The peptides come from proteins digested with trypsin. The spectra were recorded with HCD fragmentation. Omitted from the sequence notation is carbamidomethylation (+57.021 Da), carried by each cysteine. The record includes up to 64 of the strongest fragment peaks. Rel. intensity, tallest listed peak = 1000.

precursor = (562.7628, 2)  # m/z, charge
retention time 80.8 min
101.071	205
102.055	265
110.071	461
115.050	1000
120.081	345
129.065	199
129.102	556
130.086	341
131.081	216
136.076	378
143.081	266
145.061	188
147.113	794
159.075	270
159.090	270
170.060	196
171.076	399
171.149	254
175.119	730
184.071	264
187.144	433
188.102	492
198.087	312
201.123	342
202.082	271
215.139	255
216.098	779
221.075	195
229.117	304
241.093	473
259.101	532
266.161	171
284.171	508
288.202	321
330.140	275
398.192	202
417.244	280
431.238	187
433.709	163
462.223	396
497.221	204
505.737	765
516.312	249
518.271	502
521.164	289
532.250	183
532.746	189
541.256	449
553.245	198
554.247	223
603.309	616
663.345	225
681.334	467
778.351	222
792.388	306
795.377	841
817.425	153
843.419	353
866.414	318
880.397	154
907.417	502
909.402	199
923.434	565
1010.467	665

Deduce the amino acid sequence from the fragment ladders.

The precursor m/z of 562.7628 at charge 2+ translates to a neutral mass of 1123.511 Da.

Reading from the C-terminal end, the y series starts at water plus a proton (19.018):
y1 147.113: +128.095 = K
y2 284.171: +137.058 = H
y3 431.238: +147.067 = F
y4 518.271: +87.033 = S
y5 681.334: +163.063 = Y
y6 795.377: +114.043 = N
y7 866.414: +71.037 = A
y8 923.434: +57.020 = G
y9 1010.467: +87.033 = S
From the end of the y ladder to the whole peptide (MH+): 114.05 = tentatively N, or G + G

b series, N-terminal end first, starting from the mass of a proton (1.007):
b 115.050: +114.043 = tentatively N, or G + G
b 202.082: +87.032 = S
b 259.101: +57.019 = G
b 330.140: +71.039 = A

What the steps support is [114.043 Da]SGANYSFHK; they leave the rest open.

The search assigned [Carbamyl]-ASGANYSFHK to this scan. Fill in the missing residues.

114.043: [Carbamyl]-A, 114.043 by calculation
Whole peptide: calculated 1123.505 Da, measured 1123.511.

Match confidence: confident, 99%
Assigned peaks:
101.07 → int. GA-CO
110.07 → imm H
115.05 → b1
120.08 → imm F
129.07 → int. GA
129.10 → y1-H2O
130.09 → y1-NH3
136.08 → imm Y
145.06 → int. SG
147.11 → y1
184.07 → b2-H2O
198.09 → int. SGA-H2O
202.08 → b2
216.10 → int. SGA
241.09 → b3-H2O
259.10 → b3
266.16 → y2-H2O
284.17 → y2
330.14 → b4
398.19 → y6++
431.24 → y3
433.71 → y7++
462.22 → y8++
497.22 → y9-NH3++
505.74 → y9++
518.27 → y4
554.25 → precursor-NH3++
681.33 → y5
778.35 → y6-NH3
795.38 → y6
866.41 → y7
923.43 → y8
1010.47 → y9